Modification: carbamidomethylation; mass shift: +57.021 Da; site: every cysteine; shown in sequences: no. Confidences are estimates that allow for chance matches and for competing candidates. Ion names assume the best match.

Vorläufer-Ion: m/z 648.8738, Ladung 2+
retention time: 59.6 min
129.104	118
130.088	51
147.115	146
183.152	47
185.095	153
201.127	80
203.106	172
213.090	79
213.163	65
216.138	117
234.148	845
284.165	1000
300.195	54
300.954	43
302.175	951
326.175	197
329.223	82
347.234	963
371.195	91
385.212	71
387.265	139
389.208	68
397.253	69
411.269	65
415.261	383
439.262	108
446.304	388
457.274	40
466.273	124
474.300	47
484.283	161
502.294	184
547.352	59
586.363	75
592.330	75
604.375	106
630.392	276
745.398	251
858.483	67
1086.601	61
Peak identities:
147.115: y1 +K
745.398: y6
858.483: y7 +L
1086.601: y9 +DL
592.330: y10²⁺ +P
326.175: b3 +LPD
439.262: b4 +L
129.104: y1-H2O
130.088: y1-NH3
183.152: a2
411.269: a4
Match: LPDLLPEWSVK
P(correct): 85%
Modified residues: none; Theoretical neutral mass: 1295.7125 Da; Matched intensity: 15%; Cleavages seen: 6 of 10; Neutral mass: 1295.733 Da

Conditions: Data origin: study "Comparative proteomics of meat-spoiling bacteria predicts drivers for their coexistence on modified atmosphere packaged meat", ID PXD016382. Recorded for this sample: material: bacterial cells; medium: meat simulation medium; time: exponential growth phase. Protease for the digest: trypsin. The mass spectrometer used was Q Exactive HF-X, with HCD as the fragmentation method.